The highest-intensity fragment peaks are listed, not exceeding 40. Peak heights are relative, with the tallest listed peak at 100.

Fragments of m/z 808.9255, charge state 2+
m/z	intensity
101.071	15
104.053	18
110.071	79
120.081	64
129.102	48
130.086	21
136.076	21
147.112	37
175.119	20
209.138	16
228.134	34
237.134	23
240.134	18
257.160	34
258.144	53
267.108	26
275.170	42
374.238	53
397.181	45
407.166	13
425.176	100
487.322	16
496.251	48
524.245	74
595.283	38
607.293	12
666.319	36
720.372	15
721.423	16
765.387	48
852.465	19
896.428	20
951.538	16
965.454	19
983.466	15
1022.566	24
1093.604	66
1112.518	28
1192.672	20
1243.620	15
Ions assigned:
147.112 → y1
275.170 → y2
374.238 → y3
487.322 → y4
721.423 → y6
852.465 → y7
951.538 → y8
1022.566 → y9
1093.604 → y10
1192.672 → y11
425.176 → b4
524.245 → b5
595.283 → b6
666.319 → b7
765.387 → b8
896.428 → b9
983.466 → b10
1243.620 → b12
129.102 → y1-H2O
130.086 → y1-NH3
257.160 → y2-H2O
258.144 → y2-NH3
407.166 → b4-H2O
965.454 → b10-H2O
1112.518 → b11-H2O
397.181 → a4
496.251 → a5
209.138 → int HV-CO
228.134 → int VQ
237.134 → int HV
267.108 → int EH
101.071 → imm Q
104.053 → imm M
110.071 → imm H
120.081 → imm F
Possible sequences: {"ASEHVAAVMSFIVQK": 0.99}
Modifications: none; Elemental formula: C72H117N19O21S; Calculated mass: 1615.8392 Da; Error: -1.7 ppm; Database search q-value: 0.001; Measured neutral mass: 1615.836 Da; Order taken from the database: A1-H4

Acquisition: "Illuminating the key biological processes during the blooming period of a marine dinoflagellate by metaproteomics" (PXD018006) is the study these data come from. Derived from Prorocentrum donghaiense. Recorded for this sample: material: cells (field phytoplankton); setting: coastal sea, dinoflagellate bloom area; extract: tryptic peptides, high-pH reversed-phase fraction. Proteolytic enzyme: trypsin. Spectra from Q Exactive HF, fragmentation method HCD.